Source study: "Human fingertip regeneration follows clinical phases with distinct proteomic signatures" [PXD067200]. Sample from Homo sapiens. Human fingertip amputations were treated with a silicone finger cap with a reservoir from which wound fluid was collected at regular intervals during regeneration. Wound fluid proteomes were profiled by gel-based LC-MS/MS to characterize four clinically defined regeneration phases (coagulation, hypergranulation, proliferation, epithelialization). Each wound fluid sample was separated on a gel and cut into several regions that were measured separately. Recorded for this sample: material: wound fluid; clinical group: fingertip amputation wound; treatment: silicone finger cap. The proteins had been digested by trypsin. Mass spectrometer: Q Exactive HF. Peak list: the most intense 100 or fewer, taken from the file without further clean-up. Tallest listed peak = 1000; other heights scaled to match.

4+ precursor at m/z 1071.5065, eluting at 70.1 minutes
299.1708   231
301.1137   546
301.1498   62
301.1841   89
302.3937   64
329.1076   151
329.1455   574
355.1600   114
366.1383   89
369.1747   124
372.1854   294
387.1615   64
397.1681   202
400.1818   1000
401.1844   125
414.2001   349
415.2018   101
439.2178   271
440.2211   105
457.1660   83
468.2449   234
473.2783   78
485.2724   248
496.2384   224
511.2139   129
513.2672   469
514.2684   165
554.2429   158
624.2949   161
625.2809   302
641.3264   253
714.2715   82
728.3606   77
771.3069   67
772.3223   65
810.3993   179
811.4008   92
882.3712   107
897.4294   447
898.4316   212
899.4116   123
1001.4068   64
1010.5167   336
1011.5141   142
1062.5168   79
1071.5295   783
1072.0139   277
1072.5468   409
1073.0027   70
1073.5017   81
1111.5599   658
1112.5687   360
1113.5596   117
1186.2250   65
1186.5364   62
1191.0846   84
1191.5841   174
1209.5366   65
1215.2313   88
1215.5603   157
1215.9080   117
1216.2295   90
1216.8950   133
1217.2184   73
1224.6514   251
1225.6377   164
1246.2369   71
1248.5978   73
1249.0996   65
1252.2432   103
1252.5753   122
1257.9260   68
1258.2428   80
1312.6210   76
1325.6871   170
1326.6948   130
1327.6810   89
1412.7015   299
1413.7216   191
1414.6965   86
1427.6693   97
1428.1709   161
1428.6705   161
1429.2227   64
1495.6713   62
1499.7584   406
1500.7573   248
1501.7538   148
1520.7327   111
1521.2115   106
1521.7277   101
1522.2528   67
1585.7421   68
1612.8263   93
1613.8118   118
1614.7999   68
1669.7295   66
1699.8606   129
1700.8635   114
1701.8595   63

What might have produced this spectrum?
#1 VDNALQSGNSQESVTEQDSKDSTYSLSSTLTLSK[Carbamidomethyl]ADYEK, probability 90%

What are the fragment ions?
299.1708: int. NAL, 301.1137: int. DNA, 301.1498: a3, 329.1455: b3, 372.1854: a4, 387.1615: int. QSGN, 400.1818: b4, 401.1844: b4 isotope, 414.2001: int. DNAL, 415.2018: int. DNAL isotope, 439.2178: y3, 440.2211: y3 isotope, 485.2724: a5, 496.2384: b5-NH3, 513.2672: b5, 514.2684: b5 isotope, 554.2429: y4, 624.2949: b6-NH3, 625.2809: y5, 641.3264: b6, 728.3606: b7, 810.3993: y6, 811.4008: y6 isotope, 897.4294: y7, 898.4316: y7 isotope, 899.4116: b9, 1010.5167: y8, 1011.5141: y8 isotope, 1111.5599: y9, 1112.5687: y9 isotope, 1191.0846: y21++, 1191.5841: y21++ isotope, 1224.6514: y10, 1248.5978: y22++, 1249.0996: y22++ isotope, 1312.6210: y23++, 1325.6871: y11, 1326.6948: y11 isotope, 1412.7015: y12, 1427.6693: y25++, 1428.1709: y25++ isotope, 1428.6705: y25++ 2nd isotope, 1499.7584: y13, 1500.7573: y13 isotope, 1501.7538: y13 2nd isotope, 1520.7327: y27++, 1612.8263: y14, 1699.8606: y15, 1700.8635: y15 isotope, 1701.8595: y15 2nd isotope

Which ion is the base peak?
It is b4 at m/z 400.1818: the first 4 residues (VDNA), charge 1+.